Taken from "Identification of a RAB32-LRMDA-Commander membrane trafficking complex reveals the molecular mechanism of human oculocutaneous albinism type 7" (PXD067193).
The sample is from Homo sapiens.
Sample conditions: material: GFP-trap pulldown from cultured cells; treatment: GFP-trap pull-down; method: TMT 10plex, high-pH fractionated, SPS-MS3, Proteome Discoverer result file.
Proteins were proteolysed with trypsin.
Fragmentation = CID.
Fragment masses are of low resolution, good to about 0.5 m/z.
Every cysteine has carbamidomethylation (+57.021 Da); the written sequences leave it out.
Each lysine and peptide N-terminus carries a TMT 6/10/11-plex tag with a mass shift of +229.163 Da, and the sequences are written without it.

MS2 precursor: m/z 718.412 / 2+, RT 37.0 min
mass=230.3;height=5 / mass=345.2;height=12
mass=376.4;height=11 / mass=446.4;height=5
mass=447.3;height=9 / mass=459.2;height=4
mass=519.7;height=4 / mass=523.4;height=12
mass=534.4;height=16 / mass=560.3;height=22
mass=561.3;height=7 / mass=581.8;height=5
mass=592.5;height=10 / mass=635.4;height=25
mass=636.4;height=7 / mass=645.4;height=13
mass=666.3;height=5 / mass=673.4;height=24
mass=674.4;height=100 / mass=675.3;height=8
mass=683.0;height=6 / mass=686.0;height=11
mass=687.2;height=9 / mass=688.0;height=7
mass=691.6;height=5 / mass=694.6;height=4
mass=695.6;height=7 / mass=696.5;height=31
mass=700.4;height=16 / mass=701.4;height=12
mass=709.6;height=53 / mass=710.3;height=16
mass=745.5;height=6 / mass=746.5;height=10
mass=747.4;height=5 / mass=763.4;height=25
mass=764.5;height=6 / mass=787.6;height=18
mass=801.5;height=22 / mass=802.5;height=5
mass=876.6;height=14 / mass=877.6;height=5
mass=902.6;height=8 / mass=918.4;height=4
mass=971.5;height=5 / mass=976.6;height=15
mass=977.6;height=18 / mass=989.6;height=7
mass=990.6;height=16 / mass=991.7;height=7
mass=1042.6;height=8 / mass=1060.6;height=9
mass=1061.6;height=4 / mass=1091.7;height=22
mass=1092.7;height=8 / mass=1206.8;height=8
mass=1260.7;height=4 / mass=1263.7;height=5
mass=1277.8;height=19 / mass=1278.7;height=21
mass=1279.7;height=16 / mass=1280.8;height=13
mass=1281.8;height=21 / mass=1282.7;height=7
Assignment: DTNIQTSAK [almost certain]
PTMs: only the fixed ones; Formula: C55[13C]8H108N14[15N]2O21; Calculated monoisotopic mass: 1434.8084 Da; Explained intensity: 47%; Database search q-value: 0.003; Source protein: Peptidyl-prolyl cis-trans isomerase FKBP3 (FKBP3, Q00688); Residues: 146-154; Protein's organism: Homo sapiens; Peptide ends: one end was not made by the enzyme
Annotation: 709.6 prec-H2O++, 635.4 y4, 763.4 y5, 673.4 b4, 1091.7 y8, 801.5 b5, 560.3 b3, 990.6 y7, 534.4 y3, 876.6 y6, 645.4 a4, 345.2 b1, 376.4 y1, 746.5 y5-NH3, 447.3 y2, 1060.6 b8, 1092.7 y8 isotope, 1042.6 b8-H2O, 902.6 b6, 561.3 b3 isotope, 991.7 y7 isotope, 636.4 y4 isotope, 989.6 b7, 764.5 y5 isotope, 745.5 y5-H2O, 446.4 b2, 877.6 y6 isotope, 747.4 y5-NH3 isotope, 802.5 b5 isotope, 971.5 b7-H2O, 1061.6 b8 isotope